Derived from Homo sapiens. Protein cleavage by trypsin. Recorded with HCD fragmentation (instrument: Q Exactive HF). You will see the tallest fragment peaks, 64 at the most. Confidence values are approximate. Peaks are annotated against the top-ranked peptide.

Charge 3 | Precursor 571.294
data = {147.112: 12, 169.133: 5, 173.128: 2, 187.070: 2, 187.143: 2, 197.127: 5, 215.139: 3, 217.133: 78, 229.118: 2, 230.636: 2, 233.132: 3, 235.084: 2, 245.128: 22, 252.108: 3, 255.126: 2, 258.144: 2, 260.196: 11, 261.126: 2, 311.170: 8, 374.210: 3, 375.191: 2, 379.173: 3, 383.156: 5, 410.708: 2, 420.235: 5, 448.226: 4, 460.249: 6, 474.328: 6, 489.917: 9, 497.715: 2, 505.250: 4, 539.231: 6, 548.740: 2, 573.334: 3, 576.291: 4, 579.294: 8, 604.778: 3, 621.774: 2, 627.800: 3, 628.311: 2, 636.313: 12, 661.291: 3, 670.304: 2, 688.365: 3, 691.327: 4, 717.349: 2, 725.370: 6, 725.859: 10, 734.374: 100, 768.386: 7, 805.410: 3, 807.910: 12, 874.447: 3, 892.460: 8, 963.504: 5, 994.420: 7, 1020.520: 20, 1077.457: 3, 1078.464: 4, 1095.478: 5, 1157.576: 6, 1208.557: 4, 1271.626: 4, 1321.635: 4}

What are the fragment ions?
147.112 y1 | 260.196 y2 | 187.143 y3^2+ | 474.328 y4 | 892.460 y8 | 963.504 y9 | 1020.520 y10 | 1157.576 y11 | 579.294 y11^2+ | 1271.626 y12 | 636.313 y12^2+ | 734.374 y14^2+ | 489.917 y14^3+ | 807.910 y15^2+ | 245.128 b2 | 375.191 b7^2+ | 410.708 b8^2+ | 670.304 b13^2+ | 874.447 y8-18 | 627.800 y12-17^2+ | 725.370 y14-18^2+ | 725.859 y14-17^2+ | 661.291 b13-18^2+ | 217.133 a2 | 169.133 int(PV-28) | 197.127 int(PV) | 215.139 int(TL) | 252.108 int(NH) | 311.170 int(PVN) | 448.226 int(PVNH) | 505.250 int(PVNHG) | 576.291 int(PVNHGA)

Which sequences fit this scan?
PFPVNHGASSEDTLLK
Est. probability: 0.99